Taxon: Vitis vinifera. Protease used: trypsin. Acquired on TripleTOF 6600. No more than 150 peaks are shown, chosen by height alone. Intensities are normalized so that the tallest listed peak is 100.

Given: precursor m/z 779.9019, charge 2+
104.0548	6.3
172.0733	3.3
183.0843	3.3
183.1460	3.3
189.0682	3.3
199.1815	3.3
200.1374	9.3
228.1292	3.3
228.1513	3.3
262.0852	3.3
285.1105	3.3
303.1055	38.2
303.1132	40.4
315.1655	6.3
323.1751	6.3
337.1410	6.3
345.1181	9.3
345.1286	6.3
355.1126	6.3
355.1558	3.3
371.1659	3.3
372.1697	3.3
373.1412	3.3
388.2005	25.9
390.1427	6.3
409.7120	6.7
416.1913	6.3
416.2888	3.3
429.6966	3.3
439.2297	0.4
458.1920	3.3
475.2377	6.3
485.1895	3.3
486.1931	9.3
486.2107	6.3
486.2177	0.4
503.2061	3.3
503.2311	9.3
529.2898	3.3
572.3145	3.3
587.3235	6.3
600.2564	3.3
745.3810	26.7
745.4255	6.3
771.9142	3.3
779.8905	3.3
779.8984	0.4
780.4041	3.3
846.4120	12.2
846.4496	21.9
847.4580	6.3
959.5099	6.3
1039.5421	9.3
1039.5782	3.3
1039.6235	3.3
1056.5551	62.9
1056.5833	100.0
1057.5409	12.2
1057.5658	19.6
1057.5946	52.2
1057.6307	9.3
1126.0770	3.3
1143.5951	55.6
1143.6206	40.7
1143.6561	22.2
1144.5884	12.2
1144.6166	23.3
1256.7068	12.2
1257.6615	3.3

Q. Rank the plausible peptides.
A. MGNISPLTGTNGQIR
Est. probability: 0.99

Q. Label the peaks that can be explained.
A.
mz,ion
104.0548,M immonium
172.0733,internal GN
189.0682,b2
285.1105,b3-H2O
303.1132,b3
315.1655,internal NIS
388.2005,a4
416.1913,b4
475.2377,a5
486.1931,b5-NH3
503.2311,b5
572.3145,y11++
587.3235,y5
745.3810,y7
779.8984,precursor++
846.4496,y8
847.4580,y8 isotope
959.5099,y9
1039.5421,y10-NH3
1056.5833,y10
1057.5946,y10 isotope
1143.6206,y11
1144.6166,y11 isotope
1256.7068,y12

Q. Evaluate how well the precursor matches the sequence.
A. m/z calculated: 779.9039. Resulting error: -2.6 ppm.